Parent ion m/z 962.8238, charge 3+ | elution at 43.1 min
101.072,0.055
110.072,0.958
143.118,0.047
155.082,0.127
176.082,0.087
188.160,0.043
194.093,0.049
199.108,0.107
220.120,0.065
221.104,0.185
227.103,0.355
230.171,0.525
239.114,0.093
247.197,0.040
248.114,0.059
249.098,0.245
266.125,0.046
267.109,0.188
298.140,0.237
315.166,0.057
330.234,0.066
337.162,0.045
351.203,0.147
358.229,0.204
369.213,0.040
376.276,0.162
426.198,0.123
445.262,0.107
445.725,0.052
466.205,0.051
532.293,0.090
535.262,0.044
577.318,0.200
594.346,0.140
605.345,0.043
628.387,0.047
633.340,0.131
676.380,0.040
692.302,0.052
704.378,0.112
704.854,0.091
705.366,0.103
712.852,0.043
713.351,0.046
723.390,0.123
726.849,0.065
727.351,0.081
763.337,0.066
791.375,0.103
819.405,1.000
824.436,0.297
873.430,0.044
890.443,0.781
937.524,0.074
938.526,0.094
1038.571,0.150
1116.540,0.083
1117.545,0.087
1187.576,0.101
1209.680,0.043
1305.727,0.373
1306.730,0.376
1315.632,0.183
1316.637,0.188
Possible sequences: {"(+229.16)-QSSTADAPEAQHEPGITITEW(+31.99)K(+229.16)": 0.90}
PTMs: a TMT 6/10/11-plex tag on the N-terminus, dioxidation on W21 and a TMT 6/10/11-plex tag on K22
Monoisotopic mass: 2885.4449 Da
Mass error: +1.6 ppm
Share of listed intensity explained: 86%
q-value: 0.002
From protein: Phosphorylase b kinase regulatory subunit beta (Phkb, Q7TSH2)
Measured neutral mass: 2885.450 Da
Order not fixed by the main ion series: P8-E9, P14-I16
Assigned peaks: {"819.405": "b6", "110.072": "imm. H", "890.443": "b7", "230.171": "whole tag", "1306.730": "y9 13C", "1305.727": "y9", "227.103": "PE internal", "824.436": "y4", "249.098": "HE-H2O internal", "298.140": "APE internal", "358.229": "b1", "577.318": "y2-NH3", "267.109": "HE internal", "1316.637": "b11 13C", "1315.632": "b11", "376.276": "y1", "1038.571": "y6", "594.346": "y2", "633.340": "b4", "155.082": "PG internal", "426.198": "PEAQ internal", "723.390": "y3", "704.378": "b5", "445.262": "b2", "199.108": "PE-CO internal", "791.375": "b13^2", "1187.576": "b10", "239.114": "HE-CO internal", "532.293": "b3", "1117.545": "b9 13C", "1116.540": "b9", "727.351": "b12^2 13C", "937.524": "y5", "330.234": "a1", "726.849": "b12^2", "101.072": "imm. Q", "692.302": "PEAQHE internal", "466.205": "EAQH internal", "266.125": "QH internal", "337.162": "AQH internal", "605.345": "a4", "676.380": "a5", "369.213": "PGIT internal"}

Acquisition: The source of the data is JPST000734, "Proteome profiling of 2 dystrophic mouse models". The sample derives from Mus musculus. The sample: strain: C57BL/6 background; material: tibialis anterior muscle; health: mixed: healthy and Duchenne muscular dystrophy models; time: 16 weeks of age; multiplexed genotypes: wild type, mdx, mdx52 (3 mice each); fraction: IEF fraction 41. Enzyme: trypsin. Acquired on Q Exactive with HCD.